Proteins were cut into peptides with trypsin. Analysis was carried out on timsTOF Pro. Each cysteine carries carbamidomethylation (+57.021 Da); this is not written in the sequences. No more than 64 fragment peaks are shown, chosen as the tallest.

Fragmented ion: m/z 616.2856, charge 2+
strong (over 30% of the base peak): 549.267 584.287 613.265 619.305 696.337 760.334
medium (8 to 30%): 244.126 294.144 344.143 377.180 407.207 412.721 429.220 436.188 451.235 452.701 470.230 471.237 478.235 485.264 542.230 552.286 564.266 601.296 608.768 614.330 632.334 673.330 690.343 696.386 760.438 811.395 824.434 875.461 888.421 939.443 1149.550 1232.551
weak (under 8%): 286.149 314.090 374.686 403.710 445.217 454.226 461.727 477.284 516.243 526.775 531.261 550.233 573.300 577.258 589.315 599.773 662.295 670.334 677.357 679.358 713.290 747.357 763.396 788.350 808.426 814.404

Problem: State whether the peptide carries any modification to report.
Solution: Yes. Modification list: oxidation on M8 and oxidation on M9.

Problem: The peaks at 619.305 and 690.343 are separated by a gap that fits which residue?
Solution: gap=71.038; residue=alanine (A); residue mass=71.037

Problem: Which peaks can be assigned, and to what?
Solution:
294.14 → y2
344.14 → b3
377.18 → y3-CH4SO
454.23 → b4-H2O
542.23 → y4
549.27 → y5-CH4SO
584.29 → parent-CH4SO++
601.30 → b5-H2O
613.27 → y5
619.31 → b5
690.34 → b6
696.34 → y6-CH4SO
760.33 → y6
824.43 → y7-CH4SO
888.42 → y7

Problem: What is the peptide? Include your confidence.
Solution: DLDKFATM[Oxidation]M[Oxidation]K
Estimated confidence: almost certain, 99%

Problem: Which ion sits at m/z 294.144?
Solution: m/z 294.144, ion y2, the last 2 residues (MK), charge 1+.